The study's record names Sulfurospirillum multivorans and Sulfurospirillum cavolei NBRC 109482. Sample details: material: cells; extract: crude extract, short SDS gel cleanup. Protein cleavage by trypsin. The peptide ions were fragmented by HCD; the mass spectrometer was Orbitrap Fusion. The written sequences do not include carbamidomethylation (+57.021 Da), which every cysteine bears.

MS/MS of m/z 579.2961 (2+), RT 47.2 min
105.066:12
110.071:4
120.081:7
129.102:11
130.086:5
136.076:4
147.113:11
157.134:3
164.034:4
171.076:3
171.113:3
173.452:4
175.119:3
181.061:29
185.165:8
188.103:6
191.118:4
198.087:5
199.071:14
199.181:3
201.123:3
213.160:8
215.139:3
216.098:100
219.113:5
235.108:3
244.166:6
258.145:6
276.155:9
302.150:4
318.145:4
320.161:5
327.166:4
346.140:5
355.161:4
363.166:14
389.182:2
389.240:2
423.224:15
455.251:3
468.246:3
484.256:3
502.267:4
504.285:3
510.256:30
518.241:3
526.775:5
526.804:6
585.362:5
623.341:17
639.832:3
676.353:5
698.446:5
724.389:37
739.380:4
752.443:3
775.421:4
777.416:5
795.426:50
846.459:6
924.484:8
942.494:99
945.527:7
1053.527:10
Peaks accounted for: 120.08 -> imm(F), 129.10 -> y1-H2O+, 130.09 -> y1-NH3+, 147.11 -> y1+, 188.10 -> a2+, 191.12 -> int(FA-CO), 198.09 -> b2-H2O+, 199.07 -> b2-NH3+, 201.12 -> int(LS), 215.14 -> int(TL), 216.10 -> b2+, 219.11 -> int(FA), 235.11 -> int(SF), 258.15 -> y2-H2O+, 276.16 -> y2+, 302.15 -> int(FAT-H2O), 320.16 -> int(FAT), 346.14 -> b3-NH3+, 363.17 -> b3+, 423.22 -> y3+, 510.26 -> y4+, 526.78 -> y9-H2O++, 623.34 -> y5+, 724.39 -> y6+, 777.42 -> y7-H2O+, 795.43 -> y7+, 924.48 -> y8-H2O+, 942.49 -> y8+, 1053.53 -> y9-NH3+
Leading candidate: SQFATLSFEK
Probability: 0.99
PTMs: none
Chemical formula: C53H80N12O17
Monoisotopic mass: 1156.5764 Da
Intensity explained: 74%
Cleavages seen: 8 of 9
Measured neutral mass: 1156.578 Da